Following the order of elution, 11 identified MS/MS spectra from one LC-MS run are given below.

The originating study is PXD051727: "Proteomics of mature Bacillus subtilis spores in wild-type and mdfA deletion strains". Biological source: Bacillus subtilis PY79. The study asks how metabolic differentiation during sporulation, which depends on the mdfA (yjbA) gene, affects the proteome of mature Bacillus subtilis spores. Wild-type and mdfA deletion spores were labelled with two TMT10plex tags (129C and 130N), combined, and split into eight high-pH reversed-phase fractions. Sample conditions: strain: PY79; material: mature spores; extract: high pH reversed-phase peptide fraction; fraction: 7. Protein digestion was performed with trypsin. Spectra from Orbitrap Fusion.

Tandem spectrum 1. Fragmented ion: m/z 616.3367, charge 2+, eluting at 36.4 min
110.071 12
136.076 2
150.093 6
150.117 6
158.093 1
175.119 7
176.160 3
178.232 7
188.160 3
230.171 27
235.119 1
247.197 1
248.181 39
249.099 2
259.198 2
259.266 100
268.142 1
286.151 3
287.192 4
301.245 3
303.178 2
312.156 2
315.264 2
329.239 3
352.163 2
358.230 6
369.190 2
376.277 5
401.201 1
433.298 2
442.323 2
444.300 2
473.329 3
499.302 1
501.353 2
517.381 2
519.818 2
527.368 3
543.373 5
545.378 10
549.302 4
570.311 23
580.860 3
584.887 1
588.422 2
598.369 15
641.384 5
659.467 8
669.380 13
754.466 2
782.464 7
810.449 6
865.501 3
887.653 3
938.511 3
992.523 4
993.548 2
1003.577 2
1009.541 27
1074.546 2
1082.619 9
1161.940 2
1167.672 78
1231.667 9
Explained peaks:
230.171 → cleaved tag
570.311 → b4
598.369 → y5-CH4SO
669.380 → b5
1231.667 → precursor
175.119 → y1
782.464 → b6
358.230 → b2
810.449 → y7-CH4SO
641.384 → a5
287.192 → b1
286.151 → y2-NH3
865.501 → b7-CH4SO
754.466 → a6
303.178 → y2
259.198 → a1
499.302 → y4-CH4SO
158.093 → y1-NH3
Leading candidate: (tmt)-GAPDVLM(ox)QR (0.90)
Elemental formula: C49[13C]4H91N14[15N]O16S
Calculated mass: 1230.6593 Da
Source protein: Calcium-transporting ATPase (yloB, O34431)
Residues: 459-467

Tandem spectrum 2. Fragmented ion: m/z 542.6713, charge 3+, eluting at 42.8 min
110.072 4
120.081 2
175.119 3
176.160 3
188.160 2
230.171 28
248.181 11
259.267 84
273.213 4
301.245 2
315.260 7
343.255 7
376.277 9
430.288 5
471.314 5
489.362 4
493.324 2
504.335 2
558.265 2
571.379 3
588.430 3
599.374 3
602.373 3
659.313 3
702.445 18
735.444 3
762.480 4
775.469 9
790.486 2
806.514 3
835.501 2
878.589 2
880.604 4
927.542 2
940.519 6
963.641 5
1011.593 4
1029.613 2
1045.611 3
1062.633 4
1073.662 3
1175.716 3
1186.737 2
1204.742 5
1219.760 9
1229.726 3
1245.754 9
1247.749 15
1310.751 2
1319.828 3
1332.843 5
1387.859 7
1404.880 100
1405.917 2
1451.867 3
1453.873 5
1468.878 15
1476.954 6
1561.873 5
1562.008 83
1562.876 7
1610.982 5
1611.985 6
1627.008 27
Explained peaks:
230.171 → cleaved tag
376.277 → y1
1219.760 → y6-CH4SO
315.260 → a1
343.255 → b1
963.641 → y4-CH4SO
471.314 → b2
880.604 → y3
571.379 → a3
599.374 → b3
1186.737 → b6-CH4SO
120.081 → imm F
Leading candidate: (tmt)-IQQM(ox)FK(tmt)K(tmt) (0.90)
Elemental formula: C66[13C]12H131N14[15N]3O17S
Calculated mass: 1624.9943 Da
Source protein: Uncharacterized spore protein YtfJ (ytfJ, O34806)
Residues: 126-132

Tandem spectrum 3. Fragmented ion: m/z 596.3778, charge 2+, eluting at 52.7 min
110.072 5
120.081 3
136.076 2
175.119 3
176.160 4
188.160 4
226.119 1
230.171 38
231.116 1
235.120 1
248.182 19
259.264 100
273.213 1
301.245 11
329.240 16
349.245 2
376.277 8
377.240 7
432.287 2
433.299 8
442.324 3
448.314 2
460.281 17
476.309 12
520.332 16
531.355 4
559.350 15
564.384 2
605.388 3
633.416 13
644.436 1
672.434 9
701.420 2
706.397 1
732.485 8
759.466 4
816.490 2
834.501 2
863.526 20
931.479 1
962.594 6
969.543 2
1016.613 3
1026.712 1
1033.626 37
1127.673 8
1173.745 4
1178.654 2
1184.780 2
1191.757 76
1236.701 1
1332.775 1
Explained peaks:
1191.757 → precursor
230.171 → cleaved tag
863.526 → y6
460.281 → b2
329.240 → b1
520.332 → y3
559.350 → b3
633.416 → y4
301.245 → a1
672.434 → b4
433.299 → y2
376.277 → y1
732.485 → y5
531.355 → a3
759.466 → b5
432.287 → a2
816.490 → b6
644.436 → a4
Leading candidate: (tmt)-VMVISGK(tmt) (0.99)
Elemental formula: C48[13C]8H100N10[15N]2O13S
Calculated mass: 1190.7463 Da
Source protein: Large ribosomal subunit protein uL24 (rplX, P0CI78)
Residues: 9-15

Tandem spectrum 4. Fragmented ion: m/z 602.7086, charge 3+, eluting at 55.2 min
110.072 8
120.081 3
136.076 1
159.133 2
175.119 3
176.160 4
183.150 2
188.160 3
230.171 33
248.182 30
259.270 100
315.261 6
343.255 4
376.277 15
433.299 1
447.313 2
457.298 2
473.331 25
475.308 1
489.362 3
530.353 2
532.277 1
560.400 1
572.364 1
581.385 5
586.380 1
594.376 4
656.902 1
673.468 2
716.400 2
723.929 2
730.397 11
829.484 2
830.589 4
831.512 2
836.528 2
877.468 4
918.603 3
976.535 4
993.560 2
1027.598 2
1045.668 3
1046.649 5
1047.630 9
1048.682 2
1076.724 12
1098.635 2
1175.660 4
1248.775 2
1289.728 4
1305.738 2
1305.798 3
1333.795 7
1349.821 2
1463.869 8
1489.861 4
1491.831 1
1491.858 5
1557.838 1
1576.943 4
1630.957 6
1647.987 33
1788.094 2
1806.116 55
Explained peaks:
1806.116 → precursor
230.171 → cleaved tag
473.331 → y2
376.277 → y1
1076.724 → y5
730.397 → b5
1463.869 → y9
1333.795 → b8
315.261 → a1
343.255 → b1
877.468 → b6
830.589 → y3
976.535 → b7
1305.798 → a8
120.081 → imm F
1349.821 → y8
723.929 → y9-NH3(2+)
457.298 → b2
1248.775 → y7
530.353 → a3
Leading candidate: (tmt)-INTGDFVK(tmt)PK(tmt) (0.99)
Elemental formula: C75[13C]12H143N16[15N]3O21
Calculated mass: 1805.1020 Da
Source protein: 1-deoxy-D-xylulose-5-phosphate synthase (dxs, P54523)
Residues: 303-312

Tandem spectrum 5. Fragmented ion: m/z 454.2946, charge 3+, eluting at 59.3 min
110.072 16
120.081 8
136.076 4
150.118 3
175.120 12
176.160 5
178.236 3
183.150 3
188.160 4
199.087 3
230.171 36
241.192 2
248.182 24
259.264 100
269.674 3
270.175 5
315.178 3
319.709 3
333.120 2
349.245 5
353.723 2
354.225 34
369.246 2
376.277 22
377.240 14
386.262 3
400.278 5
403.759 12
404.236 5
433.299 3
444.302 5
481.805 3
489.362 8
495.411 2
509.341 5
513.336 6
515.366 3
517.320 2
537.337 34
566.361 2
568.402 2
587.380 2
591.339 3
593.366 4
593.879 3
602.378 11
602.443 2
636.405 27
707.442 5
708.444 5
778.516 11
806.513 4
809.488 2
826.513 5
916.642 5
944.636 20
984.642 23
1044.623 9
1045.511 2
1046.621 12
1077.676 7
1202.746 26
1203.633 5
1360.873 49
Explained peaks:
1360.873 → precursor
230.171 → cleaved tag
984.642 → y6
944.636 → b4
377.240 → b1
175.120 → y1
120.081 → imm F
349.245 → a1
444.302 → y5(2+)
916.642 → a4
593.879 → b6(2+)
587.380 → b3
Leading candidate: (tmt)-FPIK(tmt)LER (0.90)
Elemental formula: C59[13C]8H111N13[15N]2O14
Calculated mass: 1359.8644 Da
Source protein: Teichoic acid poly(glycerol phosphate) polymerase (tagF, P13485)
Residues: 220-226

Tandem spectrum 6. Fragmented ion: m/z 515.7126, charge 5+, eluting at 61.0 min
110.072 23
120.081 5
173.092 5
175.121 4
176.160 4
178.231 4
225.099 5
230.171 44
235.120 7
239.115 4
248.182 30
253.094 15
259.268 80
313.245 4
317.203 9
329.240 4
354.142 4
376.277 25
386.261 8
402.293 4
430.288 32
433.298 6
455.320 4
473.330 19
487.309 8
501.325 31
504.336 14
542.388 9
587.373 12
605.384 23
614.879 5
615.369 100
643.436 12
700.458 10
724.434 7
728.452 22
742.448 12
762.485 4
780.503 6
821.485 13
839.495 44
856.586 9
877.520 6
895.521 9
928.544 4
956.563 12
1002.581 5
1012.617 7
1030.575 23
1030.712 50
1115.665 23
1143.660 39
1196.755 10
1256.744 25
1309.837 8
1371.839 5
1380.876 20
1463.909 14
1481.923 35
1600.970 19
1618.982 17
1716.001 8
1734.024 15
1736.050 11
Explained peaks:
615.369 → b4
230.171 → cleaved tag
839.495 → y5
1481.923 → y9
430.288 → b2
501.325 → b3
376.277 → y1
110.072 → imm H
605.384 → y3
728.452 → b5
1380.876 → y8
473.330 → a3
1600.970 → y10-H2O
1618.982 → y10
253.094 → internal DH
1734.024 → y11
504.336 → y2
1463.909 → y9-H2O
821.485 → y5-H2O
643.436 → internal TALK(tmt)
587.373 → y3-H2O
956.563 → b7
742.448 → y4
1736.050 → b12
1196.755 → y6
700.458 → a5
317.203 → b1
542.388 → internal ALK(tmt)
1716.001 → y11-H2O
487.309 → y2-NH3
1309.837 → y7
235.120 → internal PH
724.434 → y4-H2O
173.092 → internal TA
225.099 → internal DH-CO
402.293 → a2
239.115 → internal HT
455.320 → internal K(tmt)P
354.142 → internal DHT
Leading candidate: (tmt)-SLANIIDHTALK(tmt)PHTQK(tmt) (0.99)
Elemental formula: C107[13C]12H199N28[15N]3O31
Calculated mass: 2573.5262 Da
Source protein: Deoxyribose-phosphate aldolase (deoC, P39121)
Residues: 2-18

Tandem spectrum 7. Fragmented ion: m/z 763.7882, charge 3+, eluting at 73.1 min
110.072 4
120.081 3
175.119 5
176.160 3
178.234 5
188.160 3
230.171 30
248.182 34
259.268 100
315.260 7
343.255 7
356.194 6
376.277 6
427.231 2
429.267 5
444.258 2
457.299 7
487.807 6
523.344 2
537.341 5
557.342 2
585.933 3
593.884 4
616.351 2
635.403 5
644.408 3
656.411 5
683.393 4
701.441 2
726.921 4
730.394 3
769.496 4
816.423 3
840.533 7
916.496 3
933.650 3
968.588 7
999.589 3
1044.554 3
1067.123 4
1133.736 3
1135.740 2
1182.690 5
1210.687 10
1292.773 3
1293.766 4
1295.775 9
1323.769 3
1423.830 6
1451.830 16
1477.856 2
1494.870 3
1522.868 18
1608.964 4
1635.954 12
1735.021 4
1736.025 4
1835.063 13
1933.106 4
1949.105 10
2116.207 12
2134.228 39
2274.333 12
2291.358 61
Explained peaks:
230.171 → cleaved tag
376.277 → y1
429.267 → b3
933.650 → y4
816.423 → b6
1133.736 → y6
Leading candidate: (tmt)-GAAWNSVQIAESLK(tmt)K(tmt) (0.90)
Elemental formula: C95[13C]12H176N23[15N]3O28
Calculated mass: 2288.3461 Da
Source protein: Aspartate-semialdehyde dehydrogenase (asd, Q04797)
Residues: 328-342

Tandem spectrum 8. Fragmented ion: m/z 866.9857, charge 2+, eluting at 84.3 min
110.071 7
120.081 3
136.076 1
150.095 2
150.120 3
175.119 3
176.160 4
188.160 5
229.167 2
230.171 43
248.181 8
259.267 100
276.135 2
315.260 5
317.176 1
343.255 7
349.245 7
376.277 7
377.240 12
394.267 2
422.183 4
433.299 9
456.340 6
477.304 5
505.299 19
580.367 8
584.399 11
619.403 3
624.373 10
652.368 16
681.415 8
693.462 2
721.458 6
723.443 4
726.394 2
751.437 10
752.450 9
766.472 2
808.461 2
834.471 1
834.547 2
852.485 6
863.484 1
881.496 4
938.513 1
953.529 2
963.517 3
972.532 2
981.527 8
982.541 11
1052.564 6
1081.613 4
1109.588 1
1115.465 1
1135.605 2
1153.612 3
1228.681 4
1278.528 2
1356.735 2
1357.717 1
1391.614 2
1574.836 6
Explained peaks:
230.171 → cleaved tag
505.299 → b2
652.368 → b3
377.240 → b1
982.541 → y7
624.373 → a3
751.437 → b4
433.299 → y2
752.450 → y5
580.367 → y3
981.527 → b6
681.415 → y4
349.245 → a1
376.277 → y1
1052.564 → b7
852.485 → b5
477.304 → a2
1081.613 → y8
881.496 → y6
1228.681 → y9
723.443 → a4
963.517 → b6-H2O
120.081 → imm F
1153.612 → b8
1135.605 → b8-H2O
953.529 → a6
276.135 → internal QF
1356.735 → y10
834.471 → b5-H2O
863.484 → y6-H2O
Leading candidate: (tmt)-FQFVTEATFGK(tmt) (0.99)
Elemental formula: C77[13C]8H127N15[15N]2O21
Calculated mass: 1731.9602 Da
Source protein: Uncharacterized metallophosphoesterase YunD (yunD, O32133)
Residues: 53-63

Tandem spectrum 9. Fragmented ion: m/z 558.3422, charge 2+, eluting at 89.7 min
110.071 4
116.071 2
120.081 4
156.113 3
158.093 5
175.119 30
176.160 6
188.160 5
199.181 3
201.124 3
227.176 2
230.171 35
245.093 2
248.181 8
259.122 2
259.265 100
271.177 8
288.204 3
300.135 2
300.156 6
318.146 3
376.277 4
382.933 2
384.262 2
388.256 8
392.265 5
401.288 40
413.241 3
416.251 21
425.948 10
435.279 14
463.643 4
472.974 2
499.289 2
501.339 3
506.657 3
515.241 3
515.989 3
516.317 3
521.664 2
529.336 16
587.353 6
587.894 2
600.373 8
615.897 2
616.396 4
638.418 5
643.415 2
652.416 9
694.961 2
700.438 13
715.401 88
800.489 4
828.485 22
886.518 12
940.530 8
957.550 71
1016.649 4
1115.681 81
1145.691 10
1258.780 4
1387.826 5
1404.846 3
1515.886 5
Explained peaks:
715.401 → b4
1115.681 → precursor
401.288 → y3
230.171 → cleaved tag
175.119 → y1
828.485 → b5
416.251 → b1
529.336 → b2
700.438 → y6
388.256 → a1
600.373 → b3
271.177 → y2-NH3
587.353 → y5
300.156 → internal IAD
158.093 → y1-NH3
800.489 → a5
288.204 → y2
501.339 → a2
413.241 → internal IADL
516.317 → y4
499.289 → y4-NH3
384.262 → y3-NH3
Leading candidate: (tmt)-WIADLLR (0.99)
Elemental formula: C50[13C]4H87N12[15N]O12
Calculated mass: 1114.6702 Da
Source protein: Uncharacterized protein YqhO (yqhO, P54513)
Residues: 101-107

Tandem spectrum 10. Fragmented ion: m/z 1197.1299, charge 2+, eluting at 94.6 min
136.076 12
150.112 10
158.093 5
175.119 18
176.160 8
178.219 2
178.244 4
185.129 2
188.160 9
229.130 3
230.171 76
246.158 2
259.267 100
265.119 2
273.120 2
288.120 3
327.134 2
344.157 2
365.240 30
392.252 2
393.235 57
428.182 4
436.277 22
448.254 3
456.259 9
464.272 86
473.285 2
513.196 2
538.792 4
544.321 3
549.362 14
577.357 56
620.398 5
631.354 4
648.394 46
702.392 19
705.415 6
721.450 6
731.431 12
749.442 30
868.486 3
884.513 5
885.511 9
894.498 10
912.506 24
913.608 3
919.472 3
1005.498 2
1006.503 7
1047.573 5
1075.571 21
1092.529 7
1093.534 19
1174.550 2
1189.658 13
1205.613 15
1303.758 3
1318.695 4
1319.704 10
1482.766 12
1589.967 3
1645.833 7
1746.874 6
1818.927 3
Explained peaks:
464.272 → b2
230.171 → cleaved tag
393.235 → b1
577.357 → b3
648.394 → b4
749.442 → b5
365.240 → a1
912.506 → b6
436.277 → a2
1075.571 → b7
702.392 → y7
175.119 → y1
1205.613 → y12
549.362 → a3
136.076 → imm Y
731.431 → b5-H2O
894.498 → b6-H2O
456.259 → y4-NH3
1092.529 → y11
721.450 → a5
158.093 → y1-NH3
884.513 → a6
1047.573 → a7
620.398 → a4
428.182 → internal TYY
1318.695 → y13
631.354 → y6
544.321 → y5
229.130 → y2-NH3
288.120 → internal SEA
327.134 → internal YY
265.119 → internal TY
1005.498 → y10
473.285 → y4
344.157 → internal ASAN
273.120 → internal SAN
185.129 → internal AL
246.158 → y2
Leading candidate: (tmt)-YALATYYLLSSSEASANLAR (0.99)
Elemental formula: C105[13C]4H170N25[15N]O34
Calculated mass: 2392.2477 Da
Source protein: Glutamyl-tRNA(Gln) amidotransferase subunit A (gatA, O06491)
Residues: 304-323

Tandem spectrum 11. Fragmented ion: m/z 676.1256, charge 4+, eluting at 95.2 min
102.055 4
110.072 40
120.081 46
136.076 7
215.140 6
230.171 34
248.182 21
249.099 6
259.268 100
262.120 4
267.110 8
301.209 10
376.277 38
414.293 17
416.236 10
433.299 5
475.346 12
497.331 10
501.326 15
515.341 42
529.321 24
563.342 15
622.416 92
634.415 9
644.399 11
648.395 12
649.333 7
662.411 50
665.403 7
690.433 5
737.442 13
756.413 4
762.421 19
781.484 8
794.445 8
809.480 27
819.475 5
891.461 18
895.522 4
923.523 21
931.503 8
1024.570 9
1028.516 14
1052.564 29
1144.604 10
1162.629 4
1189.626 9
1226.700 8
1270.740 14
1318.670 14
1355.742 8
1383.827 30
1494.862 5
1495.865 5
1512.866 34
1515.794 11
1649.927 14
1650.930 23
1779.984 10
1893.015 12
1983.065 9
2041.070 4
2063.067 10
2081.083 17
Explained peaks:
622.416 → y3
662.411 → b4
120.081 → imm F
515.341 → b3
110.072 → imm H
376.277 → y1
230.171 → cleaved tag
1512.866 → y10
1383.827 → y9
1052.564 → b7
809.480 → b5
1650.930 → y11 13C
923.523 → b6
414.293 → b2
1270.740 → y8
1318.670 → b9
1649.927 → y11
737.442 → y4
1893.015 → y13
475.346 → y2
644.399 → b4-H2O
301.209 → b1
497.331 → b3-H2O
2063.067 → b15-NH3
1144.604 → y16(2+)
1024.570 → a7
1189.626 → b8
634.415 → a4
267.110 → internal EH
781.484 → a5
136.076 → imm Y
249.099 → internal EH-H2O
215.140 → internal LT
1495.865 → y10-H2O 13C
1494.862 → y10-H2O
895.522 → a6
262.120 → internal FN
102.055 → imm E
Leading candidate: (tmt)-ALTFFNEHELTYLRDFVK(tmt) (0.99)
Elemental formula: C122[13C]8H195N27[15N]2O33
Calculated mass: 2700.4681 Da
Source protein: Glucose-6-phosphate isomerase (pgi, P80860)
Residues: 11-28